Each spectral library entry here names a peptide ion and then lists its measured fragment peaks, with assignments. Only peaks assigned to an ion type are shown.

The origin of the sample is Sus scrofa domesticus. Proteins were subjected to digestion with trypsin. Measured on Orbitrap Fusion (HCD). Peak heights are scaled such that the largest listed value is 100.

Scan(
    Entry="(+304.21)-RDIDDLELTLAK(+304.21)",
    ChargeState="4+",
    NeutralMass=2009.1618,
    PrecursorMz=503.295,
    peaks=[(288.67, 9, "b2^2+"), (402.73, 15, "b4^2+"), (451.31, 64, "y1"), (460.24, 100, "b5^2+"), (516.78, 29, "b6^2+"), (522.35, 43, "y2"), (576.33, 5, "b2"), (581.30, 69, "b7^2+"), (637.85, 8, "b8^2+"), (679.36, 12, "b9-18^2+"), (919.48, 18, "b5"), (1032.56, 7, "b6"), (1161.60, 14, "b7")]
)
Probability correct: 99%